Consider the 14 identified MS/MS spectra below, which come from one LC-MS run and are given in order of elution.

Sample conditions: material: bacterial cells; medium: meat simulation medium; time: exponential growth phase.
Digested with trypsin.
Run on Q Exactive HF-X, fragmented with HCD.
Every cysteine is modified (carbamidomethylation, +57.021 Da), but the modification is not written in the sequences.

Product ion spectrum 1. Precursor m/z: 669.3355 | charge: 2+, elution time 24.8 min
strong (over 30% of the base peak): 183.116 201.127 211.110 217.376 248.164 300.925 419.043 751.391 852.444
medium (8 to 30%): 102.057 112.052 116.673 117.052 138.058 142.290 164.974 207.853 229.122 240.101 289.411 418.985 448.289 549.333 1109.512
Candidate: EVEQTN[Deamidated]STTVTK, 0.85
Modified residues: deamidation on N6; Monoisotopic mass: 1336.6358 Da; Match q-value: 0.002
What each peak is: a1 at 102.057 | a2 at 201.127 | b2-H2O at 211.110 | b2 at 229.122 | y2 at 248.164 | y4 at 448.289 | y5 at 549.333 | y7 at 751.391 | y8 at 852.444

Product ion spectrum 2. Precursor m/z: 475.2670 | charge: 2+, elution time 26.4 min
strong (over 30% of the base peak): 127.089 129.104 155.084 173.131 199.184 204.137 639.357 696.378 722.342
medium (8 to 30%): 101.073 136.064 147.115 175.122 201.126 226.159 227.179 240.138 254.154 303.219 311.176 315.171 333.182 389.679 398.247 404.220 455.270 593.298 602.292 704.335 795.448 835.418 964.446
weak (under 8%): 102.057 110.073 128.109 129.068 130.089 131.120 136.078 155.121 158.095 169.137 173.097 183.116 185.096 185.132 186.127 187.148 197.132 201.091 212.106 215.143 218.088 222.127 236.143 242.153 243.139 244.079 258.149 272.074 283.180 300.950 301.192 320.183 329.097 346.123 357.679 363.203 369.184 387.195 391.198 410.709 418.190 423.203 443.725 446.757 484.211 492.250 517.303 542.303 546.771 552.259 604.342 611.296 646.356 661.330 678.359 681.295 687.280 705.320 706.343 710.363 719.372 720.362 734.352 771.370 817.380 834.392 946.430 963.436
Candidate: IIETETSR isolated at M+1, 0.90
Modified residues: none; Monoisotopic mass: 947.4924 Da; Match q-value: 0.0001
What each peak is: imm E at 102.057 | y1-NH3 at 158.095 | y1 at 175.122 | a2 at 199.184 | b2 at 227.179 | y3 at 363.203 | y4 at 492.250 | y5 at 593.298 | y6-H2O at 704.335 | y6-NH3 at 705.320 | y6 at 722.342 | y7 at 835.418

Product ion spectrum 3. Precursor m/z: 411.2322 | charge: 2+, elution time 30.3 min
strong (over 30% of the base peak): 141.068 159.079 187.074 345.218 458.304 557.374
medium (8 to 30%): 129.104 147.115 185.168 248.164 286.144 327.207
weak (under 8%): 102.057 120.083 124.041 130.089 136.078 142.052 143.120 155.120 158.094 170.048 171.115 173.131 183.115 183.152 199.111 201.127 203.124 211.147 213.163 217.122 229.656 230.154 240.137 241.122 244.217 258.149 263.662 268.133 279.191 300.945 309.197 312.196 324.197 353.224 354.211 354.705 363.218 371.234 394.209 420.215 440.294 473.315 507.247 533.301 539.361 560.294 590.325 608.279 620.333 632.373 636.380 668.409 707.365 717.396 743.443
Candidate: LSISSGEK isolated at M+1, 0.85
Modified residues: none; Monoisotopic mass: 819.4338 Da; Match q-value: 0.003
What each peak is: imm E at 102.057 | y1-H2O at 129.104 | y1-NH3 at 130.089 | y1 at 147.115 | a2 at 173.131 | b2-H2O at 183.115 | b2 at 201.127 | y2-H2O at 258.149 | y4 at 420.215 | y5 at 507.247 | y6 at 620.333 | y7 at 707.365

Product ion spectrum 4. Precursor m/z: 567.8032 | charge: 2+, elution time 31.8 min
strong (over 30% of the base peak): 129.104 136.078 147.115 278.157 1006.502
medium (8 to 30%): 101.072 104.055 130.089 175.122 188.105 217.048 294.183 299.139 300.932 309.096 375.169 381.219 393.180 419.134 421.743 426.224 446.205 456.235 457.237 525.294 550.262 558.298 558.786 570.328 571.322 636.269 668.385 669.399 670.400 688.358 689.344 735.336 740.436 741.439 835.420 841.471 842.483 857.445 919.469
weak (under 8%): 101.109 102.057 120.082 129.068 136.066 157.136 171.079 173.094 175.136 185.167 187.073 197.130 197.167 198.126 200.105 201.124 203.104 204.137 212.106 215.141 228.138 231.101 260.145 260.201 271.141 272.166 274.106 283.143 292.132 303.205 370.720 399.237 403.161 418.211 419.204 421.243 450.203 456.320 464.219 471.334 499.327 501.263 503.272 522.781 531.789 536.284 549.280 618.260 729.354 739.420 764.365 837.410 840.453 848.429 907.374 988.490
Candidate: KSALVS[Formyl]AGDMK, 0.85
Modified residues: formylation on S6; Monoisotopic mass: 1133.5751 Da; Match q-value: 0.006
What each peak is: a1 at 101.109 | imm M at 104.055 | y1-H2O at 129.104 | y1-NH3 at 130.089 | y1 at 147.115 | b2-H2O at 198.126 | y2-H2O at 260.145 | internal SAL at 272.166 | y2 at 278.157 | y3-H2O at 375.169 | y3 at 393.180 | y4 at 450.203 | a5 at 471.334 | b5 at 499.327 | p-H2O++ at 558.786 | y6-H2O at 618.260 | y6 at 636.269 | y7 at 735.336 | y8 at 848.429 | b9 at 857.445 | y9 at 919.469 | b10 at 988.490 | y10 at 1006.502

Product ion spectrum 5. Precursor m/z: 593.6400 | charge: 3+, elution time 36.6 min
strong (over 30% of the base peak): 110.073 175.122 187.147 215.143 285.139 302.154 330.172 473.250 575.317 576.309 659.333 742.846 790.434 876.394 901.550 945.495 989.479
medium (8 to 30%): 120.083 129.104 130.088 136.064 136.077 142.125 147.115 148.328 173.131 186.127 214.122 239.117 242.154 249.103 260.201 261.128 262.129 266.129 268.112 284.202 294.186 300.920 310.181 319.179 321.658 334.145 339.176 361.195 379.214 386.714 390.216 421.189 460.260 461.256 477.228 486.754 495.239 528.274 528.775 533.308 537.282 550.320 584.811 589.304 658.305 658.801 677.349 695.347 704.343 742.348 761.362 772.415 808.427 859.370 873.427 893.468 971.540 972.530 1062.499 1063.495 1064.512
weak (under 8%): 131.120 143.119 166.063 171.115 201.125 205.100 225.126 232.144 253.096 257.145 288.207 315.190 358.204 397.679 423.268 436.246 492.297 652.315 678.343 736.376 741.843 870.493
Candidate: HQPNVTIIN[Deamidated]GENAASGR, 0.99
Modified residues: deamidation on N9; Monoisotopic mass: 1777.8707 Da; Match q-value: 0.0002
What each peak is: imm H at 110.073 | y1 at 175.122 | y2 at 232.144 | b4++ at 239.117 | b2-NH3 at 249.103 | b2 at 266.129 | y3-NH3 at 302.154 | y3 at 319.179 | b6-H2O++ at 330.172 | b6++ at 339.176 | b7-H2O++ at 386.714 | y4 at 390.216 | y5 at 461.256 | b4 at 477.228 | y10++ at 495.239 | b6-H2O at 659.333 | b6 at 677.349 | b13++ at 695.347 | y7 at 704.343 | y8 at 761.362 | b7-H2O at 772.415 | b7 at 790.434 | y9-NH3 at 859.370 | y9 at 876.394 | y10 at 989.479

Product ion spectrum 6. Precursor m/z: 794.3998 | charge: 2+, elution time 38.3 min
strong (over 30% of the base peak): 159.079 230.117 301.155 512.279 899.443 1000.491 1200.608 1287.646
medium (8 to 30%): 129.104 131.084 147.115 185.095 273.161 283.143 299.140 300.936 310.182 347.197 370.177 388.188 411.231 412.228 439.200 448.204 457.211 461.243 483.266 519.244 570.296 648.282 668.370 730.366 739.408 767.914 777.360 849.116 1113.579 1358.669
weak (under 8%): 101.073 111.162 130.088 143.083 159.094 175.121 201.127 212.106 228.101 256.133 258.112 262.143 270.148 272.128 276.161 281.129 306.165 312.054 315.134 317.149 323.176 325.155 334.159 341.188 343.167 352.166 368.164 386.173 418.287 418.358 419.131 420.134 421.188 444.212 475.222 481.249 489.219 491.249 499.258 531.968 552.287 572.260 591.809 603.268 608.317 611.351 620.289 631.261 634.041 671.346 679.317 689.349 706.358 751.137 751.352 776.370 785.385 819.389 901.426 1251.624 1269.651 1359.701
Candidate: SAAASSITCAGVTTYK, 0.99
Modified residues: only the fixed ones; Monoisotopic mass: 1586.7610 Da; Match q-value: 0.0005; Peptide ends: one end was not made by the enzyme
What each peak is: y1-H2O at 129.104 | y1-NH3 at 130.088 | a2 at 131.084 | internal AA at 143.083 | y1 at 147.115 | b2 at 159.079 | internal SI at 201.127 | b3-H2O at 212.106 | b3 at 230.117 | a4 at 273.161 | b4-H2O at 283.143 | b4 at 301.155 | y2 at 310.182 | internal AASS at 317.149 | b5-H2O at 370.177 | b5 at 388.188 | y3 at 411.231 | b6-H2O at 457.211 | b6 at 475.222 | y4 at 512.279 | b7-H2O at 570.296 | y11-H2O++ at 591.809 | y5 at 611.351 | y6 at 668.370 | b8-H2O at 671.346 | y14-H2O++ at 706.358 | y7 at 739.408 | y8 at 899.443 | y9 at 1000.491 | y10 at 1113.579 | y11 at 1200.608 | y12 at 1287.646 | y13 at 1358.669

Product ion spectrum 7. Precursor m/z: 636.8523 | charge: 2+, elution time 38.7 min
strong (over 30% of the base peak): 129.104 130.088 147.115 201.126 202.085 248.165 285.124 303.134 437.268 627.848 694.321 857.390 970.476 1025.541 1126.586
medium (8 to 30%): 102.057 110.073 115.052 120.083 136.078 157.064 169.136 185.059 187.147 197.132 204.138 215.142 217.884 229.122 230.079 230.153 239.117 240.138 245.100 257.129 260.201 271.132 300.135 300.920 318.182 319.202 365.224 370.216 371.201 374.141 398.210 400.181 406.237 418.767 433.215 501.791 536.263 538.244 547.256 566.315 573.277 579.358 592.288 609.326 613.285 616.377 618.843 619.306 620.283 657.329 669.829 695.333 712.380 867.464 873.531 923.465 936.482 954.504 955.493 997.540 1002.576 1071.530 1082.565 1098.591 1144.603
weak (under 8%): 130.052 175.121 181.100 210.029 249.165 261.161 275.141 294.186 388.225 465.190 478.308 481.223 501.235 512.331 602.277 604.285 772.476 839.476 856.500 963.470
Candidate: [Formyl]-IEETRPLSATK, 0.90
Modified residues: formylation on the N-terminus; Monoisotopic mass: 1271.6721 Da; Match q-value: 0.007
What each peak is: imm E at 102.057 | y1-H2O at 129.104 | y1-NH3 at 130.088 | y1 at 147.115 | y2-H2O at 230.153 | y2 at 248.165 | b2 at 271.132 | y3 at 319.202 | y4-H2O at 388.225 | b3 at 400.181 | y4 at 406.237 | y8++ at 437.268 | b4 at 501.235 | y9++ at 501.791 | y10++ at 566.315 | y6 at 616.377 | p-H2O++ at 627.848 | b5 at 657.329 | y7 at 772.476 | a7 at 839.476 | y8-NH3 at 856.500 | b7 at 867.464 | y8 at 873.531 | b8-H2O at 936.482 | b8 at 954.504 | a9 at 997.540 | y9 at 1002.576 | b9 at 1025.541 | a10 at 1098.591 | b10 at 1126.586

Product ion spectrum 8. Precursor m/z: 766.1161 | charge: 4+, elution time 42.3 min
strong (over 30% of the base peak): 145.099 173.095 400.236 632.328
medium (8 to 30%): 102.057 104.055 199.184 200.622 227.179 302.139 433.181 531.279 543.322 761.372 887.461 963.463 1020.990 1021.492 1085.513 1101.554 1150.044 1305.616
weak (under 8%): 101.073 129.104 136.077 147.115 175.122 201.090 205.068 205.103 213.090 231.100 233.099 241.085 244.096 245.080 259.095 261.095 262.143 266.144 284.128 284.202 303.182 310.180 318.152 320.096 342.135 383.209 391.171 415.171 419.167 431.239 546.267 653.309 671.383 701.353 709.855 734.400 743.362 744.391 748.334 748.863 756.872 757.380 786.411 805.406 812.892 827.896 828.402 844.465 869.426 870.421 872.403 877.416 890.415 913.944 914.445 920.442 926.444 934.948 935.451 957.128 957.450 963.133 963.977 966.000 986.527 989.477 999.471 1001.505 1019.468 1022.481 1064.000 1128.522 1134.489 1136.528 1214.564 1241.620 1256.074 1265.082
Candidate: TAEMIAEVRPEHYQGNVDEEETMPGAR isolated at M+2, 0.99
Modified residues: none; Monoisotopic mass: 3058.3760 Da; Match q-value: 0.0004
What each peak is: imm Q at 101.073 | imm E at 102.057 | imm M at 104.055 | imm Y at 136.077 | a2 at 145.099 | b2 at 173.095 | y1 at 175.122 | y4++ at 200.622 | internal AE at 201.090 | internal TM-CO at 205.103 | internal ET-H2O at 213.090 | internal ET at 231.100 | internal TM at 233.099 | internal EE-H2O at 241.085 | internal DE at 245.080 | internal EE at 259.095 | internal EM at 261.095 | y5++ at 266.144 | b3-H2O at 284.128 | b3 at 302.139 | y3 at 303.182 | y4-NH3 at 383.209 | y4 at 400.236 | b4-H2O at 415.171 | b4 at 433.181 | y5 at 531.279 | b5 at 546.267 | y6 at 632.328 | y7-H2O at 743.362 | y7 at 761.372 | b14++ at 828.402 | y8-H2O at 872.403 | y8 at 890.415 | b16++ at 913.944 | b16++ isotope at 914.445 | y9 at 1019.468 | b18++ at 1020.990 | b18++ isotope at 1021.492 | b19++ at 1085.513 | y10 at 1134.489 | b20++ at 1150.044 | b21++ at 1214.564 | b22-H2O++ at 1256.074 | b22++ at 1265.082 | y23-NH3++ at 1305.616

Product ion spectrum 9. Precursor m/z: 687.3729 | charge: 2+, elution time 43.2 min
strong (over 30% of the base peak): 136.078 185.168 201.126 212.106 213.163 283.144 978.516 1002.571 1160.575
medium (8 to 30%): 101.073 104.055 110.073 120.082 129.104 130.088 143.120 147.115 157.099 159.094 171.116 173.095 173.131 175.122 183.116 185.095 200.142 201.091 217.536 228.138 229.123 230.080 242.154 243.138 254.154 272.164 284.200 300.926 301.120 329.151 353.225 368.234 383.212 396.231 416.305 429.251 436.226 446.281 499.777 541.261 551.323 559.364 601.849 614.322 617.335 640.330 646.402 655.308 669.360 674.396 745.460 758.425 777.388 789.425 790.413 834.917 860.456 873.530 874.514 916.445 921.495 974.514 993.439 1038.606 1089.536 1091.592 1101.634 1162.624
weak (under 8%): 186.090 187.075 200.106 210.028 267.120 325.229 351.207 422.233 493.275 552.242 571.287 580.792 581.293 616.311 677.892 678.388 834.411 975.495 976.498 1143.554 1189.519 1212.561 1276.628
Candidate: PNALGYAPASSLGR, 0.90
Modified residues: none; Monoisotopic mass: 1372.7099 Da; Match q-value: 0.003; Peptide ends: one end was not made by the enzyme
What each peak is: imm Y at 136.078 | y1 at 175.122 | b2 at 212.106 | internal ALG at 242.154 | b3 at 283.144 | a4 at 368.234 | b4 at 396.231 | b5-NH3 at 436.226 | b6 at 616.311 | y8 at 758.425 | y9 at 921.495 | y10 at 978.516 | y11 at 1091.592 | y12 at 1162.624

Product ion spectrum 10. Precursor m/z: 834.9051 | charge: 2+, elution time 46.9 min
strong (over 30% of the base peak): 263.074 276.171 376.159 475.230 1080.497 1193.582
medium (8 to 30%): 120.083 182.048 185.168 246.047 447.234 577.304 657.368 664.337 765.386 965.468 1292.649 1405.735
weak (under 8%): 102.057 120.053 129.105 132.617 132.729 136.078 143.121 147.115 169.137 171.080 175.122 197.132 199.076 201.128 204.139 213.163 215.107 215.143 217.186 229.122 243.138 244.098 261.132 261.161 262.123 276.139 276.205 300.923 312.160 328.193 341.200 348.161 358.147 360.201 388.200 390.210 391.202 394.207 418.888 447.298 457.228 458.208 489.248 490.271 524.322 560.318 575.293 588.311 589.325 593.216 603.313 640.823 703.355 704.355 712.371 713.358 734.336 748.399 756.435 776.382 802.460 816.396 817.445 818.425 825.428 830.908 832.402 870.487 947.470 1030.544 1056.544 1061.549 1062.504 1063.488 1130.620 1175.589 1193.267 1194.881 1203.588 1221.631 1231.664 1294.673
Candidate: DM[Oxidation]LVLDEATSSVDTR isolated at M+1, 0.99
Modified residues: oxidation on M2; Monoisotopic mass: 1666.7720 Da; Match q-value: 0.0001
What each peak is: imm E at 102.057 | y1 at 175.122 | internal LV-CO at 185.168 | b2-CH4SO at 199.076 | internal LD-CO at 201.128 | internal LV at 213.163 | internal VD at 215.107 | internal LD at 229.122 | internal M[Oxidation]L at 261.132 | b2 at 263.074 | y2 at 276.171 | b3-CH4SO at 312.160 | internal VLD at 328.193 | a3 at 348.161 | b3-H2O at 358.147 | internal M[Oxidation]LV at 360.201 | b3 at 376.159 | y3 at 391.202 | a4 at 447.234 | b4 at 475.230 | y4 at 490.271 | a5 at 560.318 | y5 at 577.304 | b5 at 588.311 | y6 at 664.337 | y7 at 765.386 | y9 at 965.468 | y10 at 1080.497 | y11 at 1193.582 | y12 at 1292.649 | y13 at 1405.735

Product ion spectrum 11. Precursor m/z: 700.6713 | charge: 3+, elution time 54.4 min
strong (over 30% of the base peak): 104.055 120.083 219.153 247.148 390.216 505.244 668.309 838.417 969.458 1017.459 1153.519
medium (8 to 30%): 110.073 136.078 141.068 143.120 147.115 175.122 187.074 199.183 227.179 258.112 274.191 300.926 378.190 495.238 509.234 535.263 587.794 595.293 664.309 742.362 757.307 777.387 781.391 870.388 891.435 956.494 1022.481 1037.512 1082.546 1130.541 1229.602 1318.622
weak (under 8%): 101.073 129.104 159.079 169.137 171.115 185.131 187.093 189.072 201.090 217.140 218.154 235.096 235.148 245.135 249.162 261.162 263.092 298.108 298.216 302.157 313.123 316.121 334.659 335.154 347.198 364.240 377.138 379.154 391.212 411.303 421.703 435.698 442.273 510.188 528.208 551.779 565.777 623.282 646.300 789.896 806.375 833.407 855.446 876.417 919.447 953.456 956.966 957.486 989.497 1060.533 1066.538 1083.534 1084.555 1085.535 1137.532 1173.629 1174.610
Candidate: ADAM[Oxidation]SQHLFLMGLYDTNR isolated at M+1, 0.95
Modified residues: oxidation on M4; Monoisotopic mass: 2097.9612 Da; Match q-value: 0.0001
What each peak is: imm Q at 101.073 | imm M at 104.055 | imm H at 110.073 | imm F at 120.083 | imm Y at 136.078 | internal GL-CO at 143.120 | a2 at 159.079 | internal GL at 171.115 | y1 at 175.122 | b2 at 187.074 | internal MG at 189.072 | internal LM-CO at 217.140 | internal LM at 245.135 | b3 at 258.112 | internal LF at 261.162 | internal LMG at 302.157 | y5++ at 334.659 | b7++ at 379.154 | y3 at 390.216 | b8++ at 435.698 | y4 at 505.244 | b9++ at 509.234 | b10++ at 565.777 | y5 at 668.309 | b7 at 757.307 | y6 at 781.391 | y7 at 838.417 | b8 at 870.388 | b9-CH4SO at 953.456 | y16++ at 956.966 | y8 at 969.458 | b9 at 1017.459 | y9 at 1082.546 | b10 at 1130.541 | b12 at 1318.622

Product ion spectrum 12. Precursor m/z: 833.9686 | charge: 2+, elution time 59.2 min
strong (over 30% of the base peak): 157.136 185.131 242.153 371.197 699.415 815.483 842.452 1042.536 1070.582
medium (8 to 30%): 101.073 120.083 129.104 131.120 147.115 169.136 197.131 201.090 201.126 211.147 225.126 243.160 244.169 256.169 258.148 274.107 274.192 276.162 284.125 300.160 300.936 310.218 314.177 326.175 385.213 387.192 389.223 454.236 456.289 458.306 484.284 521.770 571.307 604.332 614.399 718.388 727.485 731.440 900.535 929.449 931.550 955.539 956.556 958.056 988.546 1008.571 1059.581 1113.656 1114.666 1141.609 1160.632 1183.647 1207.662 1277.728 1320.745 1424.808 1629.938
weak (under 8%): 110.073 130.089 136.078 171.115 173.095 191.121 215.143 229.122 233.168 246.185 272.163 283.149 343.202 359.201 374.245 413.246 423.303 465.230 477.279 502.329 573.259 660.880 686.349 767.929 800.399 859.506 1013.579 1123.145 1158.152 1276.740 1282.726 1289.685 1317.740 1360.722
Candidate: AIEAVIDLPQLN[Deamidated]DVR, 0.90; or AIEAVIDLPQ[Deamidated]LNDVR, 0.10
The peaks do not settle the modification site.
Modified residues: deamidation on N12; Monoisotopic mass: 1665.8938 Da
What each peak is, assuming the first: imm Q at 101.073 | a2 at 157.136 | b2 at 185.131 | y2 at 274.192 | internal EAV at 300.160 | b3 at 314.177 | internal DLP at 326.175 | b4 at 385.213 | y3 at 389.223 | internal IEAV at 413.246 | internal DLPQ at 454.236 | a5 at 456.289 | b5 at 484.284 | y7 at 842.452 | y8 at 955.539 | y10 at 1183.647 | y11 at 1282.726

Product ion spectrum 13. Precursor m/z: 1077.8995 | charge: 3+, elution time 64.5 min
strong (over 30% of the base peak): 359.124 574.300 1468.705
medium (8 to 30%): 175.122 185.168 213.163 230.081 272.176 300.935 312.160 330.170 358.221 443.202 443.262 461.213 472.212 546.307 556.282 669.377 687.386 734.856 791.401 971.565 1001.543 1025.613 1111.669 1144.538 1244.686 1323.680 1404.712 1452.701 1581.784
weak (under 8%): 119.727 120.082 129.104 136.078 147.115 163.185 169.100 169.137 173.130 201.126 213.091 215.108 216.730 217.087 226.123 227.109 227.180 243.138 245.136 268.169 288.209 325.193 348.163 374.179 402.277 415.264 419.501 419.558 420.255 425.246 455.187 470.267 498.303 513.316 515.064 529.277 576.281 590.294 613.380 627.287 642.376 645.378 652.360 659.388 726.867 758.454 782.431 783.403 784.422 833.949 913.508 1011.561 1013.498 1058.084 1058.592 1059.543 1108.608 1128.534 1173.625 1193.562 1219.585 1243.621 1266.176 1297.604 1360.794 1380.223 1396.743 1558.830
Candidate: DNEIIDWETLPTEGEQYLISPIELEKR isolated at M+1, 0.90
Modified residues: none; Monoisotopic mass: 3229.6031 Da; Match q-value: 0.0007
What each peak is: imm Y at 136.078 | y1 at 175.122 | b2 at 230.081 | b3 at 359.124 | b4-NH3 at 455.187 | b4 at 472.212 | y8 at 971.565 | y17++ at 1001.543 | y18++ at 1058.084 | y18++ isotope at 1058.592 | y19++ at 1108.608 | y21++ at 1266.176 | y22++ at 1323.680 | y11 at 1360.794 | y23++ at 1380.223

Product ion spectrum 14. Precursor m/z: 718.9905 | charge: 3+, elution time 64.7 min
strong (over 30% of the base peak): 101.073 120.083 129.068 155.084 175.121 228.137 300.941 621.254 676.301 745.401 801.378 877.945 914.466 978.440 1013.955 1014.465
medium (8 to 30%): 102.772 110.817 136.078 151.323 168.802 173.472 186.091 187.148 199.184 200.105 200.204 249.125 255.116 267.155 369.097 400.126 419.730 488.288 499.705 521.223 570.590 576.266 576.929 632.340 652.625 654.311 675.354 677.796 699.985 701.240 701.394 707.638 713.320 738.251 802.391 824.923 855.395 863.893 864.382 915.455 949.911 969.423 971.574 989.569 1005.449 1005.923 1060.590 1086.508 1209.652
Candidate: GAAGGDEAALFAGDLFNMYAR + a calcium ion in place of two protons (+37.947 Da) (site open), 0.90
What each peak is: a2 at 101.073 | imm F at 120.083 | b2 at 129.068 | imm Y at 136.078 | y1 at 175.121 | internal AGG at 186.091 | b3 at 200.105 | y18+++ at 652.625 | y5 at 654.311 | y19+++ at 676.301 | y20+++ at 699.985 | p-NH3+++ at 713.320 | b9 at 738.251 | y6 at 801.378 | y15-NH3++ at 855.395 | y15++ at 863.893 | y7 at 914.466 | y17++ at 949.911 | y18-H2O++ at 969.423 | y18++ at 978.440 | y19-NH3++ at 1005.449 | y19++ at 1013.955 | y19++ isotope at 1014.465 | y9 at 1086.508